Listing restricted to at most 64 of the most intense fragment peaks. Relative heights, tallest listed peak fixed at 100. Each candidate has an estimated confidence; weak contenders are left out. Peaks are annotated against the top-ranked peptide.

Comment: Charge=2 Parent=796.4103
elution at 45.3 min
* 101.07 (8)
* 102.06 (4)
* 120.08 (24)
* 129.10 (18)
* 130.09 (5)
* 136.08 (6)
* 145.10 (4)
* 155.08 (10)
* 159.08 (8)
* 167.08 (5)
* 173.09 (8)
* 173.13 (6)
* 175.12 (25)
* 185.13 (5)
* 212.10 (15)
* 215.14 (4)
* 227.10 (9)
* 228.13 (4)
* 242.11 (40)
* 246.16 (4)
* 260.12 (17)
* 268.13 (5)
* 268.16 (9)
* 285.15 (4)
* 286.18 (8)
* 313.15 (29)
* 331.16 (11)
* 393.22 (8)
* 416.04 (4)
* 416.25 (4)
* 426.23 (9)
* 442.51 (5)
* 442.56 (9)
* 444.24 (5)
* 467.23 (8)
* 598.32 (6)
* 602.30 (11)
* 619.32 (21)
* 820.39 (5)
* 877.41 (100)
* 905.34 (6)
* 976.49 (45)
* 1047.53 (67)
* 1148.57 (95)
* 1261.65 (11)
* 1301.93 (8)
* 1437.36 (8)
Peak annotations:
175.12 y1+ +R
246.16 y2+ +A
393.22 y3+ +F
619.32 y5+ +PE
820.39 y7+ +SN
877.41 y8+ +G
976.49 y9+ +V
1047.53 y10+ +A
1148.57 y11+ +T
1261.65 y12+ +L
159.08 b2+ +TG
260.12 b3+ +T
331.16 b4+ +A
444.24 b5+ +L
602.30 y5-NH3+
242.11 b3-H2O+
313.15 b4-H2O+
426.23 b5-H2O+
598.32 b7-H2O+
416.25 a5+
145.10 internal TA-CO
155.08 internal TA-H2O
173.09 internal TA
185.13 internal AL
212.10 internal NP
215.14 internal LT
227.10 internal PE
228.13 internal AVG
268.16 internal TAL-H2O
286.18 internal TAL
102.06 immonium E
120.08 immonium F
Rank 1: TGTALTAVGSNPEFAR [high, 85%]; TGTAITAVGSNPEFAR [very low, 10%]
Chemical formula: C68H110N20O24; Theoretical neutral mass: 1590.8002 Da; Backbone bonds with an ion: 12 of 15; Observed mass: 1590.806 Da; Order not shown by the fragments: T1-G2, S10-N11, P12-E13

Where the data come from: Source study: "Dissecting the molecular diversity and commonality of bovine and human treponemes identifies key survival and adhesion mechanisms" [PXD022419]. Enzyme: trypsin. Data were collected on Q Exactive.